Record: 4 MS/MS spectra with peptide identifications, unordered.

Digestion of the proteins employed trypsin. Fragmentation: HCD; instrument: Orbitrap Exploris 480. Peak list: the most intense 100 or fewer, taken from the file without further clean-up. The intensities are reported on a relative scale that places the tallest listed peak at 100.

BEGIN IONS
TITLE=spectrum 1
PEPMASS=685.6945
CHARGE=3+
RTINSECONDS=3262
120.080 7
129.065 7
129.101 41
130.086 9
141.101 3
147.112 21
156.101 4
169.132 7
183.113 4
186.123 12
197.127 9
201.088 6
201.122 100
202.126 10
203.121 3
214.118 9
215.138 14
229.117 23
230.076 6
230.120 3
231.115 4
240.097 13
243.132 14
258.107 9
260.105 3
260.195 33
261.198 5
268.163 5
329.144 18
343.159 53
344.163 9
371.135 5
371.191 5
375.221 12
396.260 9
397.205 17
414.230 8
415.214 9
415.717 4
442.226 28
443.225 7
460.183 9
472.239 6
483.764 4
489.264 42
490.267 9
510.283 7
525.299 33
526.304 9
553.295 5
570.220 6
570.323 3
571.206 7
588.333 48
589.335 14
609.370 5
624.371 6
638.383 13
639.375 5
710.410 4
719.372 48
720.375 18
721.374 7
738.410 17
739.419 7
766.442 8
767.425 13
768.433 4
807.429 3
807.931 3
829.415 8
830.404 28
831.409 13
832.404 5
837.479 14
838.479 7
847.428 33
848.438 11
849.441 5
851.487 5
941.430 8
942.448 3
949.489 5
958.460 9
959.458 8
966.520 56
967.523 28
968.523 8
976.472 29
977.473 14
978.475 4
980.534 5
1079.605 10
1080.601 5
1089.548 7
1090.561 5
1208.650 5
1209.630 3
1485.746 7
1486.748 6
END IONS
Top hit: DINVKPVAELEQMVNDLK, probability 0.99
Annotated peaks: 129.101: y1-H2O, 130.086: y1-NH3, 147.112: y1, 169.132: int(PV-CO), 186.123: int(NV-CO), 197.127: int(PV), 201.122: a2, 202.126: a2 isotope, 203.121: int(MV-CO), 214.118: int(NV), 215.138: int(EL-CO), 229.117: b2, 230.076: int(ND), 230.120: b2 isotope, 231.115: int(MV), 240.097: int(EQ-H2O), 243.132: int(EL), 258.107: int(EQ), 260.105: int(QM), 260.195: y2, 261.198: y2 isotope, 268.163: int(PVA), 329.144: int(VND), 343.159: b3, 344.163: b3 isotope, 371.191: int(LEQ), 375.221: y3, 396.260: int(KPVA), 397.205: int(PVAE), 414.230: a4, 415.214: y7-H2O++, 415.717: y7-H2O++ isotope, 442.226: b4, 460.183: int(MVND), 472.239: y4-NH3, 483.764: b9++, 489.264: y4, 490.267: y4 isotope, 553.295: b5-NH3, 570.323: b5, 588.333: y5, 589.335: y5 isotope, 719.372: y6, 720.375: y6 isotope, 721.374: y6 2nd isotope, 766.442: b7, 807.429: y14++, 807.931: y14++ isotope, 829.415: y7-H2O, 830.404: y7-NH3, 831.409: y7-NH3 isotope, 837.479: b8, 838.479: b8 isotope, 847.428: y7, 848.438: y7 isotope, 849.441: y7 2nd isotope, 949.489: b9-NH3, 958.460: y8-H2O, 959.458: y8-H2O isotope, 966.520: b9, 967.523: b9 isotope, 968.523: b9 2nd isotope, 976.472: y8, 977.473: y8 isotope, 978.475: y8 2nd isotope, 1079.605: b10, 1080.601: b10 isotope, 1089.548: y9, 1090.561: y9 isotope, 1208.650: b11, 1485.746: y13, 1486.748: y13 isotope

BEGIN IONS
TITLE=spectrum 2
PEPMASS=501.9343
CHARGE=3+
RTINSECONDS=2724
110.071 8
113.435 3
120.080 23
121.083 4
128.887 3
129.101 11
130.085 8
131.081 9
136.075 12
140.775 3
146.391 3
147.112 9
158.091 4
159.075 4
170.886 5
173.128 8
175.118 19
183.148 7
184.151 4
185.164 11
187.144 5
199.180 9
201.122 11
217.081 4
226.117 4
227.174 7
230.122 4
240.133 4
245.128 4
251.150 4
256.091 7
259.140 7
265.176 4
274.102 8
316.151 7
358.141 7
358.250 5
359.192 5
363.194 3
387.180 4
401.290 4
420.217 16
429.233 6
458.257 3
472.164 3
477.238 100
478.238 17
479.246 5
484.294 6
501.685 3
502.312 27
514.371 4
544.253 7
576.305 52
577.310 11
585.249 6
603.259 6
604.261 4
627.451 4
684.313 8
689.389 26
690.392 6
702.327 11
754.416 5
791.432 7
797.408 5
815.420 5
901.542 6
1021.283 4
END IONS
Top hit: ASDLSEVLLVGGSTR, probability 0.99
Annotated peaks: 131.081: a2, 158.091: y1-NH3, 159.075: b2, 173.128: int(LS-CO), 175.118: y1, 199.180: int(LL-CO), 201.122: int(LS), 217.081: int(SE), 227.174: int(LL), 256.091: b3-H2O, 259.140: y2-NH3, 274.102: b3, 359.192: a4, 363.194: y3, 387.180: b4, 420.217: y4, 429.233: int(LSEV), 477.238: y5, 478.238: y5 isotope, 479.246: y5 2nd isotope, 576.305: y6, 577.310: y6 isotope, 585.249: b6-H2O, 603.259: b6, 604.261: b6 isotope, 684.313: b7-H2O, 689.389: y7, 690.392: y7 isotope, 702.327: b7, 901.542: y9

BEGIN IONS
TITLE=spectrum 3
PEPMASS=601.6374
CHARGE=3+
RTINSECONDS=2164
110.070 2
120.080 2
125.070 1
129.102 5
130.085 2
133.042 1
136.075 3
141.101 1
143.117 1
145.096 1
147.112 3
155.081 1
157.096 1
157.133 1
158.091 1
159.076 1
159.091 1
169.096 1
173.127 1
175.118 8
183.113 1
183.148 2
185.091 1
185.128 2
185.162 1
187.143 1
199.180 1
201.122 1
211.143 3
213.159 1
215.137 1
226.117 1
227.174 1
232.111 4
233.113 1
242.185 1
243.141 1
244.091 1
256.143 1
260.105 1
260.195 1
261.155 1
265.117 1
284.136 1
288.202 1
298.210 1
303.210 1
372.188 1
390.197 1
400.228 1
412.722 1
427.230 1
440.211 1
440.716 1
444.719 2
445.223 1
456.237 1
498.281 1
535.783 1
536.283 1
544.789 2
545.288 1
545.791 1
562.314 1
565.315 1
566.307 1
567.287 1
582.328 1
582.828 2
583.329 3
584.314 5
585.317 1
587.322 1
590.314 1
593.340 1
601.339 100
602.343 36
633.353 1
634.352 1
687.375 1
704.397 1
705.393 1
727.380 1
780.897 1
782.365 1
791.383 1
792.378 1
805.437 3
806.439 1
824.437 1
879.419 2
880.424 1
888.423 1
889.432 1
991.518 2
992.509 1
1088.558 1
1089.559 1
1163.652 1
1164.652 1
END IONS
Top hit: IAILTSGGDSPGM[Oxidation]NNAIR, probability 0.90
Annotated peaks: 157.133: a2, 158.091: y1-NH3, 175.118: y1, 185.128: b2, 288.202: y2, 298.210: b3, 412.722: y8-CH4SO++, 444.719: y8++, 445.223: y8++ isotope, 587.322: y5, 727.380: y7-CH4SO, 791.383: y7, 824.437: y8-CH4SO, 888.423: y8, 889.432: y8 isotope

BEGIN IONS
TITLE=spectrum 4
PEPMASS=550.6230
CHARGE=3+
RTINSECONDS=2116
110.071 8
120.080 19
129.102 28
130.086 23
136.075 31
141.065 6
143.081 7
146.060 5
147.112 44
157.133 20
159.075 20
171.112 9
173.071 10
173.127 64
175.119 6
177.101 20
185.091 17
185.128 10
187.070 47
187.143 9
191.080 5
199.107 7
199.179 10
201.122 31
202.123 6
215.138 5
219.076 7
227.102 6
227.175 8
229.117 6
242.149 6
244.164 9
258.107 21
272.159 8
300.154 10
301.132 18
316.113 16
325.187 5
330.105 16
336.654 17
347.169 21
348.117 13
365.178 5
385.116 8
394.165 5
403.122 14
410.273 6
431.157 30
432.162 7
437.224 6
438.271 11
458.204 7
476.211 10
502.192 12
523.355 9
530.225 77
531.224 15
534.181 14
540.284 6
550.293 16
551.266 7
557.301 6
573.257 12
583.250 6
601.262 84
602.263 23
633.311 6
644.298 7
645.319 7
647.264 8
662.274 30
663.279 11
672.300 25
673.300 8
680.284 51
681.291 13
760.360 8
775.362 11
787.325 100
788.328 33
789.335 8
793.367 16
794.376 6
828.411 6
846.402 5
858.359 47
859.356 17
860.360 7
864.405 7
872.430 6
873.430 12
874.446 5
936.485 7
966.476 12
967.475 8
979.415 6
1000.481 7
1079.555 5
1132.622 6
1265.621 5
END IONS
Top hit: TVAIGEIGLDYHHPK, probability 0.99
Annotated peaks: 110.071: imm(H), 129.102: y1-H2O, 130.086: y1-NH3, 136.075: imm(Y), 147.112: y1, 173.127: a2, 201.122: b2, 244.164: y2, 272.159: b3, 540.284: y9++, 633.311: y11++, 966.476: y8, 967.475: y8 isotope, 1079.555: y9, 1265.621: y11